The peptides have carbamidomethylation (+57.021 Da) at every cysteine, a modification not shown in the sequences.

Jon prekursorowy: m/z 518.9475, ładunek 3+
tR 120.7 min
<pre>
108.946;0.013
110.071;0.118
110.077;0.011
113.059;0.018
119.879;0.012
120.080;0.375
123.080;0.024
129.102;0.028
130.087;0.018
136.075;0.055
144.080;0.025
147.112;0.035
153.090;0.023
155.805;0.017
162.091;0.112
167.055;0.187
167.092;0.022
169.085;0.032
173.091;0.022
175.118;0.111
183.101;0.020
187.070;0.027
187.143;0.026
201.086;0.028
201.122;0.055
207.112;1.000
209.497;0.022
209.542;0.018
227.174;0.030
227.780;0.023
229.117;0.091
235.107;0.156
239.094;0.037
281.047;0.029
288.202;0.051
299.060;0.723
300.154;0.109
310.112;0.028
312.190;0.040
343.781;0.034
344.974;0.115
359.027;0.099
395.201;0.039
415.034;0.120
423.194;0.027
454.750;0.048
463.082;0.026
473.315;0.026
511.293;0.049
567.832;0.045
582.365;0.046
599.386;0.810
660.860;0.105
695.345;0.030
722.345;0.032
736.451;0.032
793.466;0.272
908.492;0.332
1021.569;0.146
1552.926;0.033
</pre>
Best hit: SFADLLDGHPTLLR
Assignment confidence: 99%
Mods: none; Chemical formula: C70H111N19O21; Calculated monoisotopic mass: 1553.8202 Da; Mass error: +0.3 ppm; Bond coverage: 9 of 13; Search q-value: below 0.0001; Taxon: Mytilus edulis; Neutral mass: 1553.821 Da
Fragment matches: 175.118 y1, 288.202 y2, 599.386 y5, 736.451 y6, 793.466 y7, 908.492 y8, 454.750 y8(2+), 1021.569 y9, 511.293 y9(2+), 567.832 y10(2+), 660.860 y12(2+), 235.107 b2, 582.365 y5-17, 207.112 a2, 187.070 internal AD, 201.122 internal DL-28, 227.174 internal LL, 229.117 internal DL, 300.154 internal ADL, 310.112 internal DGH, 312.190 internal PTL, 423.194 internal LDGH, 110.071 immonium H, 120.080 immonium F

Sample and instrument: Taxon: Mytilus edulis. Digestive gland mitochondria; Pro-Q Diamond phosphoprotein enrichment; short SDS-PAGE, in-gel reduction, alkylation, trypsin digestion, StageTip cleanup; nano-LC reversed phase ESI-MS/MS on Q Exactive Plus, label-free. Conditions of this sample: material: digestive gland mitochondria; extract: phosphoprotein enrichment; treatment: hypoxia-reoxygenation (10 min anoxia, 15 min reoxygenation). The proteins had been digested by trypsin.